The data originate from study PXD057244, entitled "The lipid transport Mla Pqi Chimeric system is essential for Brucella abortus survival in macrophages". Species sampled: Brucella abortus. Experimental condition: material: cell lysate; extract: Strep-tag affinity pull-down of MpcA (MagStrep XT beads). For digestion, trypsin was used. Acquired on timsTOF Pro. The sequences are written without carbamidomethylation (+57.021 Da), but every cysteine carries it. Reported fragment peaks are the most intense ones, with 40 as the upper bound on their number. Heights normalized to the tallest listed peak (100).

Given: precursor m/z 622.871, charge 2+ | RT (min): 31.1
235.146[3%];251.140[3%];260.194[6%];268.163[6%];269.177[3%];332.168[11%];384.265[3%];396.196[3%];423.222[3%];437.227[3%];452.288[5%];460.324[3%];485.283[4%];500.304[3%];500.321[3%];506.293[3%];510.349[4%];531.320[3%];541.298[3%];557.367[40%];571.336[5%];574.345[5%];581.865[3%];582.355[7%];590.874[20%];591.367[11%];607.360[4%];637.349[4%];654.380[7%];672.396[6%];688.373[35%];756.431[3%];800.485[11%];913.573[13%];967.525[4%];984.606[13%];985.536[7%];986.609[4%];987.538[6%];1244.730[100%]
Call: M[Oxidation]LALKDPSLLK (confidence 99%)
Modified residues: oxidation on M1; Chemical formula: C56H101N13O16S; Theoretical neutral mass: 1243.7210 Da; Bond coverage: 6 of 10; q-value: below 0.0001; Source protein: GabD, succinate-semialdehyde dehydrogenase (gabD, Q57BN6); Residues: 1-11; Observed mass: 1243.727 Da
Ions assigned:
260.194 → y2
268.163 → b3-CH4SO
332.168 → b3
541.298 → b10-NH3^2+
557.367 → y5
654.380 → y6-H2O
672.396 → y6
688.373 → b6
800.485 → y7
913.573 → y8
967.525 → b9-H2O
984.606 → y9
985.536 → b9
1244.730 → parent